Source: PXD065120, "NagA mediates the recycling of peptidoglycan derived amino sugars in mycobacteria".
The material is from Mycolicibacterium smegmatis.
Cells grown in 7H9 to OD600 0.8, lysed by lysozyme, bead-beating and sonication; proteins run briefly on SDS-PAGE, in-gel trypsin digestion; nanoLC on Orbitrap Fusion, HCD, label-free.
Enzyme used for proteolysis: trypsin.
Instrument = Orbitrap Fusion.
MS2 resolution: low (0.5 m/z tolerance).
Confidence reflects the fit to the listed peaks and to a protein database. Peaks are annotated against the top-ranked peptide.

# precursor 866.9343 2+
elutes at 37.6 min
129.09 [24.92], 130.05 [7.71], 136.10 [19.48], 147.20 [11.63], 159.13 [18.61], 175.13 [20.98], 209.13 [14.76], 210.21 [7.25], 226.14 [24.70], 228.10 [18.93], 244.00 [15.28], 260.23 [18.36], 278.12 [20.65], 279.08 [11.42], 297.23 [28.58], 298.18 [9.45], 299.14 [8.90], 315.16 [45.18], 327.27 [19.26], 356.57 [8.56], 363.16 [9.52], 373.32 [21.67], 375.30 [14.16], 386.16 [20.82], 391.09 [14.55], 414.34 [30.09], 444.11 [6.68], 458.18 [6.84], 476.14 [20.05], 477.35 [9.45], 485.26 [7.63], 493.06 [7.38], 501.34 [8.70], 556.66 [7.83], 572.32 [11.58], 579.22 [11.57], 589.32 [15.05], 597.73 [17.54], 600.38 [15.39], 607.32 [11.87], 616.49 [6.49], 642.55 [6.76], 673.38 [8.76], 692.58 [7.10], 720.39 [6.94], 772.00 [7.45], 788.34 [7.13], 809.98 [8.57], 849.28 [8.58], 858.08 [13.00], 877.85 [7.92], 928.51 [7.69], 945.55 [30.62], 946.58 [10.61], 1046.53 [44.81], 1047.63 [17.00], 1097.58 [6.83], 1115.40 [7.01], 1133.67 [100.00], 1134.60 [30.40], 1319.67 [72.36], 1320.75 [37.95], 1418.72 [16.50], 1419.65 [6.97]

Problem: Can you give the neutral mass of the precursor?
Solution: Using (m/z − 1.00728) × 2, the mass is 1731.854 Da.

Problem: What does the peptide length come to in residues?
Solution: Number of residues: 16.

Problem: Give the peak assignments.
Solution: 159.13 [imm(W)], 175.13 [y1], 226.14 [b2-H2O], 297.23 [b3-H2O], 315.16 [b3], 373.32 [y3], 414.34 [b4], 572.32 [a5], 600.38 [b5], 616.49 [y5], 673.38 [y6], 788.34 [b7], 858.08 [precursor-H2O²⁺], 945.55 [y9], 1046.53 [y10], 1047.63 [y10+i], 1133.67 [y11], 1134.60 [y11+i], 1319.67 [y12], 1320.75 [y12+i], 1418.72 [y13], 1419.65 [y13+i]

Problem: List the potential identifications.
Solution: DKAVWSTGTNGQDVVR (near certain, 99%)

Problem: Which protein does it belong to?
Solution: LysM domain protein (MSMEI_3575, I7FMU4), residues 40 to 55.

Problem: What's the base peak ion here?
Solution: mz=1133.67; ion=y11; description=the last 11 residues (STGTNGQDVVR), charge 1+